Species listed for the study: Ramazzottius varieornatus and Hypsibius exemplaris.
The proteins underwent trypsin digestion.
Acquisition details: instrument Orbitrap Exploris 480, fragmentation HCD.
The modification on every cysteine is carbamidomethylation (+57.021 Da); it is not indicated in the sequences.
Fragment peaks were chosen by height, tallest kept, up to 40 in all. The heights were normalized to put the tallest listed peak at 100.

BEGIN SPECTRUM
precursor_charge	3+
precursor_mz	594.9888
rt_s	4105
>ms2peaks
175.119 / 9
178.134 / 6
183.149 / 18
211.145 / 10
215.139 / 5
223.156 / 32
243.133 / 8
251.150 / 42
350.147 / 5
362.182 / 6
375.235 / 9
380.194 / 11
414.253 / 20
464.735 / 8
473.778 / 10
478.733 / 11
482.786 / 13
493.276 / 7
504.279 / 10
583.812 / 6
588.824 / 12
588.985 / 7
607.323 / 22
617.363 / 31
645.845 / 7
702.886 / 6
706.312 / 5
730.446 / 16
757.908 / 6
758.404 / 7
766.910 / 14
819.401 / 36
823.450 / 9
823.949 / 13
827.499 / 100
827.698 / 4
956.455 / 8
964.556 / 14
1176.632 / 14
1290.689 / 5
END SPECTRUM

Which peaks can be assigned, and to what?
* 175.119 = y1 +R
* 375.235 = y3 +SL
* 504.279 = y4 +E
* 617.363 = y5 +I
* 730.446 = y6 +I
* 827.499 = y7 +P
* 414.253 = y7++
* 964.556 = y8 +H
* 482.786 = y8++
* 1176.632 = y10 +PD
* 588.824 = y10++
* 1290.689 = y11 +N
* 645.845 = y11++
* 766.910 = y13++ +EI
* 823.450 = y14++ +L
* 251.150 = b2 +HL
* 380.194 = b3 +E
* 493.276 = b4 +I
* 607.323 = b5 +N
* 819.401 = b7 +PD
* 956.455 = b8 +H
* 478.733 = b8++
* 473.778 = y8-H2O++
* 757.908 = y13-H2O++
* 362.182 = b3-H2O
* 223.156 = a2
* 588.985 = precursor-H2O+++
* 183.149 = internal PI-CO
* 211.145 = internal PI
* 215.139 = internal LE-CO
* 243.133 = internal LE
* 350.147 = internal PDH
* 758.404 = y13-H2O++ 13C
* 823.949 = y14++ 13C

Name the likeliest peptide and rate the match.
{"HLEINPDHPIIESLR": "almost certain, 99%"}

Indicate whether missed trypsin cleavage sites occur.
Missed sites: 0.

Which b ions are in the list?
b2, b3, b4, b5, b7 and b8.